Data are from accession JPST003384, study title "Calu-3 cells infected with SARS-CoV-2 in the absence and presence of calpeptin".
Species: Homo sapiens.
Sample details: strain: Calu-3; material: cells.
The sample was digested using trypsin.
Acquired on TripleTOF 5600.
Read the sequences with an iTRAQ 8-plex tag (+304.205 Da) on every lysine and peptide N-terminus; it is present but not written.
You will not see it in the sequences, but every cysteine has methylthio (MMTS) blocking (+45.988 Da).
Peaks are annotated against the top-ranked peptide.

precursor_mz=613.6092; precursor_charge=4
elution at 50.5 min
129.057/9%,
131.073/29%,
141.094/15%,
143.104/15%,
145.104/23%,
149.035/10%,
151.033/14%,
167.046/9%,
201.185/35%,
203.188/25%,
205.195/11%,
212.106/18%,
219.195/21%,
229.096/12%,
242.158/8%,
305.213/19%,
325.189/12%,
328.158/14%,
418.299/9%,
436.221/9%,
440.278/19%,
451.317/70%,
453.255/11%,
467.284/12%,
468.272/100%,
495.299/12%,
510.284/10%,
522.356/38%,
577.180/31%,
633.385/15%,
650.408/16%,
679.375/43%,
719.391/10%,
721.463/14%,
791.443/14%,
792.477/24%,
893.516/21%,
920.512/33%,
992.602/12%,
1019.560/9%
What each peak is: y1 (451.32), y2 (522.36), y3 (650.41), y4 (721.46), y5 (792.48), y7 (992.60), b1 (468.27), b3 (679.38), b5 (920.51), y3-NH3 (633.39), a1 (440.28), int PNL (325.19), int GGNV (328.16), whole tag (305.21)
Candidates:
#1 YPNLQVIGGNVVTAAQAK - 0.99
PTMs: only the fixed ones
Chemical formula: C96[13C]14H183N29[15N]2O31
Theoretical neutral mass: 2450.4107 Da
Precursor mass error: -1.2 ppm
Matched intensity: 52%
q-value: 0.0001